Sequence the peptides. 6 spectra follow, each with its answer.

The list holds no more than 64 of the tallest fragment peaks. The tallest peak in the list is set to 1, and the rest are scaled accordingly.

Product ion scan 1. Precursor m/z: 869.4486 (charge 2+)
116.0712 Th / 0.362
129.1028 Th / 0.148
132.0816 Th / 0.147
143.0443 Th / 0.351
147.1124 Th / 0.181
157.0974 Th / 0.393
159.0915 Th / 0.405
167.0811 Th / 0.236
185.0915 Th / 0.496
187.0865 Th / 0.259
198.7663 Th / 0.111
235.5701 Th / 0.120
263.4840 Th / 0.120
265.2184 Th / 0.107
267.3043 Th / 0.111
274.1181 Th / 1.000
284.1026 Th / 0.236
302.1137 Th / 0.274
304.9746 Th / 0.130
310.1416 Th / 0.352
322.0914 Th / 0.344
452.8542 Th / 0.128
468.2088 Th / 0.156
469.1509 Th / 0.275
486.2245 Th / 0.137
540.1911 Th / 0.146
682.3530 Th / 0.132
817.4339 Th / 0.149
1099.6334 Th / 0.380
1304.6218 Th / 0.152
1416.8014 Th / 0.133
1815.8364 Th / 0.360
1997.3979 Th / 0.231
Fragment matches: y1-H2O at 129.1028, y1 at 147.1124, b2 at 322.0914, b3 at 469.1509, b4 at 540.1911, y10 at 1099.6334, b11-H2O at 1304.6218, y13 at 1416.8014
Shortlist:
1. M[+15.9949]C[+71.0371]FAVLQTVIETAPK (very likely)
From protein: Probable NADH-dependent butanol dehydrogenase 2 (yugK, O05240)
Measured neutral mass: 1736.883 Da

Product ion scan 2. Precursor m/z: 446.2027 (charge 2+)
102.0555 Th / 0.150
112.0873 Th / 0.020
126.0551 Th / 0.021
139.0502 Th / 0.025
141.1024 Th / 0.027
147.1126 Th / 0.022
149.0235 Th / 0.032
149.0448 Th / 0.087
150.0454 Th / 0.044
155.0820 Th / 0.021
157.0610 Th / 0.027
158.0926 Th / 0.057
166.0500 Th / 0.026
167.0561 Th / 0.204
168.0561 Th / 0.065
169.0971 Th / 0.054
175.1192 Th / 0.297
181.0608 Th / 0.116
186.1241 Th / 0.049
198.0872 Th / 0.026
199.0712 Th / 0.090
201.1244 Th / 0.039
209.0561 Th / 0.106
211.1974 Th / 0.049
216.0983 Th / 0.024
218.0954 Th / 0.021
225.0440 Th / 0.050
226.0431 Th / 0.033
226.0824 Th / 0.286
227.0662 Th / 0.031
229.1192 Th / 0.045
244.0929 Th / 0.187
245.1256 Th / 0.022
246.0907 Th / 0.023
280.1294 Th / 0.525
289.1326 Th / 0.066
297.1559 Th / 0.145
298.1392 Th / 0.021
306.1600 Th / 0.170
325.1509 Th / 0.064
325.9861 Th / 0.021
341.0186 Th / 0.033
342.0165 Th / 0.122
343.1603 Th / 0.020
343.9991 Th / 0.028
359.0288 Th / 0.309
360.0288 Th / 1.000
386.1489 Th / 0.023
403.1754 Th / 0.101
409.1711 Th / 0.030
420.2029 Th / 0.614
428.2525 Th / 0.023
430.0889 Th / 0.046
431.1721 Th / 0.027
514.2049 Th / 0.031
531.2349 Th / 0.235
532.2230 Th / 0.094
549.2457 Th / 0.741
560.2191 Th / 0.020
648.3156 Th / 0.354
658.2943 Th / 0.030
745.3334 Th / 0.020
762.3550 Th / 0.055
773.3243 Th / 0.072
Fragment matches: a1 at 102.0555, immonium R-NH3 at 112.0873, y1-NH3 at 158.0926, y1 at 175.1192, internal VE-CO at 201.1244, a2 at 216.0983, internal NM-CO at 218.0954, b2-H2O at 226.0824, b2-NH3 at 227.0662, internal VE at 229.1192, b2 at 244.0929, internal NM at 246.0907, y2-NH3 at 289.1326, y2 at 306.1600, b3-H2O at 325.1509, b3 at 343.1603, y3-NH3 at 403.1754, y3 at 420.2029, y4-H2O at 531.2349, y4-NH3 at 532.2230, y4 at 549.2457, y5 at 648.3156, y6-NH3 at 745.3334, y6 at 762.3550
Shortlist:
1. ENVENMR (near certain)
Theoretical neutral mass: 890.3916 Da
Intensity explained: 50%
From protein: Chorismate synthase (aroC, P31104)
Measured neutral mass: 890.391 Da

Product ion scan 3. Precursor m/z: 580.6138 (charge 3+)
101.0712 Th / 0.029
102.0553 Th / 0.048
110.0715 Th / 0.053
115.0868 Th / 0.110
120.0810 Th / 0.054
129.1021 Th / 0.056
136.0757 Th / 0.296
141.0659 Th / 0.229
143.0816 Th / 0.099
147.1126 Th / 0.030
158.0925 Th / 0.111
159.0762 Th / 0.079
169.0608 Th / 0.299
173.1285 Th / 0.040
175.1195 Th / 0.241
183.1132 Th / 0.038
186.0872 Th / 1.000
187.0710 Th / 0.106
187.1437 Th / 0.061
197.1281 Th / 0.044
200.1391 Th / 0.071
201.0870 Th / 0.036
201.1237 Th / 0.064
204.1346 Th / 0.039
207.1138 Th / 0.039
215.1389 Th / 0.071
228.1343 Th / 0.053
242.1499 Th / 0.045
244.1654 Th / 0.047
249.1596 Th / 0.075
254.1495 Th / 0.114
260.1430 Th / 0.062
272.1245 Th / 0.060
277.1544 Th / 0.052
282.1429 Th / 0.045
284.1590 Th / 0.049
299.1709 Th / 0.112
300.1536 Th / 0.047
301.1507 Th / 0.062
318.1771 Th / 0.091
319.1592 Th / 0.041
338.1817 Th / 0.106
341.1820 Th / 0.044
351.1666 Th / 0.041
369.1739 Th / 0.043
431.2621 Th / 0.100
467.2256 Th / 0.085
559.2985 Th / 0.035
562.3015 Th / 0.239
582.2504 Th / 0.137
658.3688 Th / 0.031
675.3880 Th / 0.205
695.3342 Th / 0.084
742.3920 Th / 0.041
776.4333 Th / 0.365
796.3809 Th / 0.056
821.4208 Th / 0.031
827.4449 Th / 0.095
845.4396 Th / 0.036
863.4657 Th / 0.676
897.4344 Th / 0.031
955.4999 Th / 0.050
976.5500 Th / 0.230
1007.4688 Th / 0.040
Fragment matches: immonium Q at 101.0712, immonium E at 102.0553, immonium Y at 136.0757, y1-NH3 at 158.0925, a2 at 159.0762, b2-H2O at 169.0608, y1 at 175.1195, b2 at 187.0710, internal IGA at 242.1499, b3-H2O at 282.1429, b3 at 300.1536, y2 at 338.1817, y3 at 467.2256, y4 at 582.2504, y5 at 695.3342, y6 at 796.3809, y7 at 897.4344, y9-H2O at 1007.4688
Shortlist:
1. GELQC[+71.0371]IGATTLDEYR (very likely)
From protein: Negative regulator of genetic competence ClpC/MecB (clpC, P37571)
Measured neutral mass: 1738.820 Da

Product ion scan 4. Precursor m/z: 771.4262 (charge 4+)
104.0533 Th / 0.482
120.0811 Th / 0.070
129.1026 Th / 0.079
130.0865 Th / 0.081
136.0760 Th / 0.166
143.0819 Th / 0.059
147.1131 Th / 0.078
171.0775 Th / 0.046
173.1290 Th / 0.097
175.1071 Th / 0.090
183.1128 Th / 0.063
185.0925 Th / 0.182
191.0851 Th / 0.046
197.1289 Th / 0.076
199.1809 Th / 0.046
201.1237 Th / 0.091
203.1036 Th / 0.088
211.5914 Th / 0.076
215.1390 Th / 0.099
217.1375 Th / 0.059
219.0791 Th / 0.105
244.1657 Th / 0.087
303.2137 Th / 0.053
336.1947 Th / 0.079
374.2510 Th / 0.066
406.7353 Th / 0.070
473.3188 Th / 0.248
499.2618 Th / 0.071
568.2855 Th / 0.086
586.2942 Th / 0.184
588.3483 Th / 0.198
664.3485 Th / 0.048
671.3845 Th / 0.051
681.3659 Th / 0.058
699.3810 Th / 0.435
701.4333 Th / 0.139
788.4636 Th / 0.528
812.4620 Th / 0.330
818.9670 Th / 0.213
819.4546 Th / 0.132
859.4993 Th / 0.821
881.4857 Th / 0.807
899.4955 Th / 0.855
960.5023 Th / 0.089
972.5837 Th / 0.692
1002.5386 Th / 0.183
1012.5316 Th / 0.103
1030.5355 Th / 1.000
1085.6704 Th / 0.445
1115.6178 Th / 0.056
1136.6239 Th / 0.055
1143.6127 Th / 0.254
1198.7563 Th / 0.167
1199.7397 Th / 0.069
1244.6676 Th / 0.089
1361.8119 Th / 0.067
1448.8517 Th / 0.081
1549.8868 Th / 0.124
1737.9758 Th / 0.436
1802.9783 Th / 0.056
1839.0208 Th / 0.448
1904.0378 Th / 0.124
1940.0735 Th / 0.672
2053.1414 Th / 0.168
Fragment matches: immonium M at 104.0533, y1-H2O at 129.1026, y1-NH3 at 130.0865, immonium Y at 136.0760, y1 at 147.1131, internal SI-CO at 173.1290, internal TT-CO at 175.1071, internal SI-H2O at 183.1128, internal TT-H2O at 185.0925, internal SM-CO at 191.0851, internal LT-H2O at 197.1289, internal SI at 201.1237, internal TT at 203.1036, internal LT at 215.1390, internal SM at 219.0791, y2 at 303.2137, y3 at 374.2510, b7++ at 406.7353, y4 at 473.3188, b4 at 499.2618, b5-H2O at 568.2855, b5 at 586.2942, y5 at 588.3483, a6 at 671.3845, b6-H2O at 681.3659, b6 at 699.3810, y6 at 701.4333, y7 at 788.4636, b7 at 812.4620, y15++ at 818.9670, y8 at 859.4993, b8-H2O at 881.4857, b8 at 899.4955, y9 at 972.5837, a9 at 1002.5386, b9-H2O at 1012.5316, b9 at 1030.5355, y10 at 1085.6704, a10 at 1115.6178, b10 at 1143.6127, y11 at 1198.7563, b11 at 1244.6676, y12 at 1361.8119, y13 at 1448.8517, y14 at 1549.8868, y16 at 1737.9758, y17 at 1839.0208, y18 at 1940.0735, y19 at 2053.1414
Shortlist:
1. DRVQSILSMLTTTSTSYLLLASLDVARK (near certain)
Theoretical neutral mass: 3081.6744 Da
Intensity explained: 92%
From protein: Arginine decarboxylase (speA, P21885)
Measured neutral mass: 3081.676 Da

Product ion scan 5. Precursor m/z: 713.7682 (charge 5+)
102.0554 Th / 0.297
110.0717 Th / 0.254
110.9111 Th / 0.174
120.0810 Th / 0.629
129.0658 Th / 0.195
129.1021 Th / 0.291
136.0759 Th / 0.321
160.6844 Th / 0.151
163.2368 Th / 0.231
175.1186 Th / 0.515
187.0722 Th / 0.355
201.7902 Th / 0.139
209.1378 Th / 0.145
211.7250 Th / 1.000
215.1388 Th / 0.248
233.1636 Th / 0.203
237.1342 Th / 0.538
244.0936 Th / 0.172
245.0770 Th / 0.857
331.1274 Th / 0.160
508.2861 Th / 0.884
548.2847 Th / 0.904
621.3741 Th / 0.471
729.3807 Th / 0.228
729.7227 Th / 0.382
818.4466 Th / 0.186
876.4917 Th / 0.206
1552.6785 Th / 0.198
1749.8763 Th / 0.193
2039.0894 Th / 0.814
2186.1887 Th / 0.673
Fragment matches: immonium E at 102.0554, immonium H at 110.0717, immonium F at 120.0810, internal GA at 129.0658, immonium Y at 136.0759, y1 at 175.1186, internal GE at 187.0722, a2 at 209.1378, b2 at 237.1342, internal GEG at 244.0936, internal DE at 245.0770, b5 at 508.2861, y4 at 548.2847, b6 at 621.3741, y18+++ at 729.3807, y7 at 876.4917, y17 at 2039.0894
Shortlist:
1. HVTVALSGEGADELFGGYNIYREPLSLKPFER (very likely)
Theoretical neutral mass: 3563.8049 Da
Intensity explained: 65%
From protein: Asparagine synthetase [glutamine-hydrolyzing] 1 (asnB, P54420)
Measured neutral mass: 3563.805 Da

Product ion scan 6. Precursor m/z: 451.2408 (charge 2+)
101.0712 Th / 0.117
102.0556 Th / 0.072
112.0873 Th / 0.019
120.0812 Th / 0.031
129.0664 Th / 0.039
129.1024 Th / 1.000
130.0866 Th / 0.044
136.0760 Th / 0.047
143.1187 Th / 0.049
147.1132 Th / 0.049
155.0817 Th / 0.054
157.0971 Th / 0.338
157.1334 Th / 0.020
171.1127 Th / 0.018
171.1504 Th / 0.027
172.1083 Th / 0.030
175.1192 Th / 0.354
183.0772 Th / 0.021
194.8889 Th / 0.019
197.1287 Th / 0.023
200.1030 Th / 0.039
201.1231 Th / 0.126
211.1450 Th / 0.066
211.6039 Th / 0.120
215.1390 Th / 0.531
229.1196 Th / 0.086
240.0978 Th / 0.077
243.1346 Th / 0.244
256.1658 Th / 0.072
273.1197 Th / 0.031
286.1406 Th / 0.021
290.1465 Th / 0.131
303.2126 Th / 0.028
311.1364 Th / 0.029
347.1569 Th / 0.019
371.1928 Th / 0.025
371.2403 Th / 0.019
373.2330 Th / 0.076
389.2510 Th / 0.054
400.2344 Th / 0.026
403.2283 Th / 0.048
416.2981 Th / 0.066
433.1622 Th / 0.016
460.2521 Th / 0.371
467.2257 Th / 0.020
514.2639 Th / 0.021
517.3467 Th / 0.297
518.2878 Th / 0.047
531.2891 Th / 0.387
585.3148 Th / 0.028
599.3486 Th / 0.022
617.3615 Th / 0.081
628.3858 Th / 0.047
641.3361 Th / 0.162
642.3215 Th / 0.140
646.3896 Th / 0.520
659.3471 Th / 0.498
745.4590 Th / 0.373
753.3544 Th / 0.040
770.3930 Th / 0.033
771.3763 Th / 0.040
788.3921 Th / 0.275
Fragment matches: immonium Q at 101.0712, immonium E at 102.0556, immonium R-NH3 at 112.0873, internal AG at 129.0664, internal GL-CO at 143.1187, internal GL at 171.1127, internal QA-CO at 172.1083, y1 at 175.1192, internal QA at 200.1030, internal LD-CO at 201.1231, a2 at 215.1390, internal LD at 229.1196, b2 at 243.1346, y2-NH3 at 273.1197, internal GLD at 286.1406, y2 at 290.1465, b3 at 371.1928, y3 at 403.2283, y4 at 460.2521, y5-NH3 at 514.2639, y5 at 531.2891, y6-H2O at 641.3361, y6-NH3 at 642.3215, y6 at 659.3471, y7 at 788.3921
Shortlist:
1. IEQAGLDR (near certain)
Theoretical neutral mass: 900.4665 Da
Intensity explained: 50%
From protein: Rqc2 homolog RqcH (rqcH, O34693)
Measured neutral mass: 900.467 Da

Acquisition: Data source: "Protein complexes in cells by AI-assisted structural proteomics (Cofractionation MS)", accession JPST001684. The material is from Bacillus subtilis subsp. subtilis str. 168. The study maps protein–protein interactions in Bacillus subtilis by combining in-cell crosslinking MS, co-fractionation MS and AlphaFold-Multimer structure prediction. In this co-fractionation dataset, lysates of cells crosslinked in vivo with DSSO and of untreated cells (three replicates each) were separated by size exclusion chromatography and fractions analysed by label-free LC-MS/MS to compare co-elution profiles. The sample was digested using trypsin. Instrument for these spectra: Q Exactive.